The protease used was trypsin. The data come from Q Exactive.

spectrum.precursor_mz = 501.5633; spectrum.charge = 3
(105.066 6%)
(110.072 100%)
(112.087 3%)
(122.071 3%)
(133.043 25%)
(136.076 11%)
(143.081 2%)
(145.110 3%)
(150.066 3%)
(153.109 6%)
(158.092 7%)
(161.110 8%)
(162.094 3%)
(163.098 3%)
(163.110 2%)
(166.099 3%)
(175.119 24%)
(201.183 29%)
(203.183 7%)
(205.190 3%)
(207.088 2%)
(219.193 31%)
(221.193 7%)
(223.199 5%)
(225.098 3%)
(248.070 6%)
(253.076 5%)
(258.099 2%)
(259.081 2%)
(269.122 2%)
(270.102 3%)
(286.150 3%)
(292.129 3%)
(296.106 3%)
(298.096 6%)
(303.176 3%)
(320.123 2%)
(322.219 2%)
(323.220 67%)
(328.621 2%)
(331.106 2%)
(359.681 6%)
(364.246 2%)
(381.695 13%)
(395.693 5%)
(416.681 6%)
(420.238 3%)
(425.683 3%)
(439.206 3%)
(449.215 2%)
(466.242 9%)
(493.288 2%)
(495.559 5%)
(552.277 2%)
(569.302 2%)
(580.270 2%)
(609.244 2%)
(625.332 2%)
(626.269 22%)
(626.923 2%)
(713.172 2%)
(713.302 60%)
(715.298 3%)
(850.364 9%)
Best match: [+304.2054]-TSC[+57.0215]HSC[+57.0215]YQR (prob. 99%)
Theoretical neutral mass: 1501.6709 Da
Mass error: -1.9 ppm
Intensity explained: 57%
Cleavages seen: 7 of 8
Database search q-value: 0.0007
Precursor neutral mass: 1501.668 Da
What each peak is: 110.072 (imm(H)), 112.087 (imm(R-NH3)), 133.043 (imm(C(cam))), 136.076 (imm(Y)), 158.092 (y1-NH3), 175.119 (y1), 207.088 (int. HS-H2O), 225.098 (int. HS), 248.070 (int. SC[+57.0215]), 270.102 (int. C[+57.0215]H-CO), 286.150 (y2-NH3), 292.129 (int. YQ), 298.096 (int. C[+57.0215]H), 303.176 (y2), 395.693 (b4++), 416.681 (y6-H2O++), 425.683 (y6++), 439.206 (b5++), 449.215 (y3-NH3), 466.242 (y3), 493.288 (b2), 495.559 (precursor-H2O+++), 609.244 (y4-NH3), 625.332 (a3), 626.269 (y4), 713.302 (y5), 850.364 (y6)